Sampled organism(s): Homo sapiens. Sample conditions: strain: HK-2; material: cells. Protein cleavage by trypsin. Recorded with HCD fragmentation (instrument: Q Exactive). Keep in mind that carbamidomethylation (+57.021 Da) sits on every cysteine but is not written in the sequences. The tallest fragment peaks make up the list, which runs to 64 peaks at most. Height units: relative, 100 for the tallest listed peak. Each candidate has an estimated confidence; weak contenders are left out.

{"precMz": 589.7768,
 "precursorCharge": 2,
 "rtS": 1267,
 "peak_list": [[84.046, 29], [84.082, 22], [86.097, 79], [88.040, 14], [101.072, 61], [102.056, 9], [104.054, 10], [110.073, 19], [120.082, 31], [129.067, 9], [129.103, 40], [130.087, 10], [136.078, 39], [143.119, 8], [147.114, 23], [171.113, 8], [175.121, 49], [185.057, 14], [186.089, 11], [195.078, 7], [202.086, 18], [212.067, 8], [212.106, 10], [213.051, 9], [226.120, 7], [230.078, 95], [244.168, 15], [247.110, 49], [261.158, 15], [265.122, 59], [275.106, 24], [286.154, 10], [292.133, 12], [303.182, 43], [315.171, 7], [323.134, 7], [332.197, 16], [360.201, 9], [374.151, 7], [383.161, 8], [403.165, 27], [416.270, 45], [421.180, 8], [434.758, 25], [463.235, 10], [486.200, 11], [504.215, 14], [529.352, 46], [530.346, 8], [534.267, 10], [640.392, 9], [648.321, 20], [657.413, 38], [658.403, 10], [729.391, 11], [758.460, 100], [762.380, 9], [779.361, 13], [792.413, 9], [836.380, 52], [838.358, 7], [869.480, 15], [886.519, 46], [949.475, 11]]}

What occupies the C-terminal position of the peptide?
K = lysine.

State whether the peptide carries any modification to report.
No modifications to list.

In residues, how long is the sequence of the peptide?
11 residues in total.

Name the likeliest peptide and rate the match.
#1 DNIGMNAMANK (99%)

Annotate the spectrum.
- imm K-NH3, 84.082
- imm L/I, 86.097
- a1+, 88.040
- imm M, 104.054
- y1-H2O+, 129.103
- y1-NH3+, 130.087
- y1+, 147.114
- a2+, 202.086
- b2-H2O+, 212.067
- b2-NH3+, 213.051
- b2+, 230.078
- y2+, 261.158
- a3+, 315.171
- y3+, 332.197
- GMNA internal, 374.151
- b4-NH3+, 383.161
- y4+, 463.235
- y5+, 534.267
- y6+, 648.321
- y7+, 779.361
- y8+, 836.380
- y9+, 949.475

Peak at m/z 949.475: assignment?
m/z 949.475: y9+, the last 9 residues (IGMNAMANK), charge 1+.

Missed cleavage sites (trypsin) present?
There are none.

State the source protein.
CCAAT/enhancer-binding protein zeta (CEBPZ, Q03701), residues 995 to 1005.

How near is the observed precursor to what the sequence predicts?
Since the calculated m/z is 589.7683, the error works out to +14.5 ppm.